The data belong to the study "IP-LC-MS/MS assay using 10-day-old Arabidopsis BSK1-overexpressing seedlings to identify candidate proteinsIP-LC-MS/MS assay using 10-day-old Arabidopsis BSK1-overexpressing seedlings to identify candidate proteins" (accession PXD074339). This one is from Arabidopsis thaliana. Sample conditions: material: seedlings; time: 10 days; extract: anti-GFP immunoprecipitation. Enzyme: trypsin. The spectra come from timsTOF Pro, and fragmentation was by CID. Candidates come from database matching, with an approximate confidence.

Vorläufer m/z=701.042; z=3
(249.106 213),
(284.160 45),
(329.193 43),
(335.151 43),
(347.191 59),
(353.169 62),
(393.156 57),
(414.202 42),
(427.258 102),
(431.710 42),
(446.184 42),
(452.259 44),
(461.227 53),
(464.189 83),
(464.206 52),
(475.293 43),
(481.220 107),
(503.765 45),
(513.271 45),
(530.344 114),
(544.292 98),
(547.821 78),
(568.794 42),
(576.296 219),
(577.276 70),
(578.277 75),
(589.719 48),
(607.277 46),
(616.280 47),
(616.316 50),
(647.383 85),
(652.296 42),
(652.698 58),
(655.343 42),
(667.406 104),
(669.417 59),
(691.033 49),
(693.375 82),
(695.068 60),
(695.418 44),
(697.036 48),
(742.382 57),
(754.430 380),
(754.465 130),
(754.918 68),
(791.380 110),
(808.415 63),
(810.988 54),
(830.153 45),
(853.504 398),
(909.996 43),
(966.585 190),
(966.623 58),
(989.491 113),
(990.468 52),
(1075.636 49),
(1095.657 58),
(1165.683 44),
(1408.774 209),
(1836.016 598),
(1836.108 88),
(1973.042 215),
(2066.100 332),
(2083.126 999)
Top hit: QHSGALVDQAQLVSHELIR, 0.99
PTMs: none
Formula: C90H149N29O29
Intensity explained: 45%
Backbone bonds with an ion: 9 of 18
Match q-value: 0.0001
Neutral mass: 2100.104 Da
Residues the ladder does not order: Q1-H2, S3-A5, L6-V7, S14-R19
Annotation:
mz,ion
754.430,y(6)
853.504,y(7)
427.258,y(7)++
966.585,y(8)
547.821,y(9)++
1165.683,y(10)
647.383,y(11)++
1408.774,y(12)
1836.016,y(17)
481.220,b(5)
693.375,b(7)
347.191,b(7)++
909.996,y(17)-NH3++
335.151,b(3)-H2O
393.156,b(4)-NH3
464.189,b(5)-NH3
576.296,b(6)-H2O
577.276,b(6)-NH3
791.380,b(8)-NH3
989.491,b(10)-H2O
990.468,b(10)-NH3
616.316,b(12)-NH3++
414.202,internal-VDQA